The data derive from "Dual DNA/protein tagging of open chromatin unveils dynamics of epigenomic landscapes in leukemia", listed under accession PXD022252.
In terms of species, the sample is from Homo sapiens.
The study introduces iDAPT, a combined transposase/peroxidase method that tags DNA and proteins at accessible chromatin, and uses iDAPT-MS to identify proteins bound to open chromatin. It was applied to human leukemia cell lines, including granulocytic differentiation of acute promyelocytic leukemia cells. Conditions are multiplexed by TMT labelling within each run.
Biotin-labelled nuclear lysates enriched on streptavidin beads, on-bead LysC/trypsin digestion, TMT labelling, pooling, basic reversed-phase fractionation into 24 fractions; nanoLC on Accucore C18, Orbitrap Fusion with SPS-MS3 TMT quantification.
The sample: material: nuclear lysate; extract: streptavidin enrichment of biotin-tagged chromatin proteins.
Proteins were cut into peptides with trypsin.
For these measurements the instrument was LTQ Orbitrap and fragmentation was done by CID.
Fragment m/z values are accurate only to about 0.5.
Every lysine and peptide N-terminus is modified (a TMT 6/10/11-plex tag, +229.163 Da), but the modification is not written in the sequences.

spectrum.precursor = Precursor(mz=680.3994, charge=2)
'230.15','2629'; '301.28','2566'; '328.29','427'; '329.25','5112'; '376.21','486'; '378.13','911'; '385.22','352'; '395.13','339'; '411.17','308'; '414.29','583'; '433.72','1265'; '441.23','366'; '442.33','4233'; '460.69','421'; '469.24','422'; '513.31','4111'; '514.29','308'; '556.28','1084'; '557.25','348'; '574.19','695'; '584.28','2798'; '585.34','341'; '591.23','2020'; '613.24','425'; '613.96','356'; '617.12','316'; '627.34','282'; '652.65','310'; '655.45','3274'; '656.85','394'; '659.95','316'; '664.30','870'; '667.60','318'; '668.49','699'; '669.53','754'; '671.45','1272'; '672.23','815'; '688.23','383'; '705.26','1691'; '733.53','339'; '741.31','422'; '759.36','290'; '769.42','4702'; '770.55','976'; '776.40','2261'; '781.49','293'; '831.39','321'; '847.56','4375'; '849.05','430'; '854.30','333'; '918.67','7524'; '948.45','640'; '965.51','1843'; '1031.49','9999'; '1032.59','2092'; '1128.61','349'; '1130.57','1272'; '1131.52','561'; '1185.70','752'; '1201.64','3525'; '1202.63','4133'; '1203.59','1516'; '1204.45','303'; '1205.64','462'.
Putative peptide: VLAAANPVYGR
Confidence in the match: near certain
Modified residues: only the fixed ones | Error: -2.3 ppm | Explained intensity: 72% | Cleavages seen: 9 of 10 | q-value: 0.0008 | Observed mass: 1358.784 Da | Peptide ends: one end was not made by the enzyme
Identified fragments:
'230.15','2629' ?; '301.28','2566' a(1); '328.29','427' ?; '329.25','5112' b(1); '376.21','486' ?; '378.13','911' y(3)-17; '385.22','352' ?; '395.13','339' y(3); '411.17','308' ?; '414.29','583' a(2); '433.72','1265' ?; '441.23','366' ?; '442.33','4233' b(2); '460.69','421' ?; '469.24','422' ?; '513.31','4111' b(3); '514.29','308' b(3) isotope; '556.28','1084' a(4); '557.25','348' ?; '574.19','695' y(5)-17; '584.28','2798' b(4); '585.34','341' b(4) isotope; '591.23','2020' y(5); '613.24','425' ?; '613.96','356' ?; '617.12','316' ?; '627.34','282' ?; '652.65','310' ?; '655.45','3274' b(5); '656.85','394' ?; '659.95','316' ?; '664.30','870' ?; '667.60','318' ?; '668.49','699' ?; '669.53','754' ?; '671.45','1272' prec-18^2; '672.23','815' ?; '688.23','383' y(6)-17; '705.26','1691' y(6); '733.53','339' ?; '741.31','422' ?; '759.36','290' y(7)-17; '769.42','4702' b(6); '770.55','976' b(6) isotope; '776.40','2261' y(7); '781.49','293' ?; '831.39','321' ?; '847.56','4375' y(8); '849.05','430' ?; '854.30','333' ?; '918.67','7524' y(9); '948.45','640' b(8)-17; '965.51','1843' b(8); '1031.49','9999' y(10); '1032.59','2092' y(10) isotope; '1128.61','349' b(9); '1130.57','1272' ?; '1131.52','561' ?; '1185.70','752' b(10); '1201.64','3525' ?; '1202.63','4133' ?; '1203.59','1516' ?; '1204.45','303' ?; '1205.64','462' ?.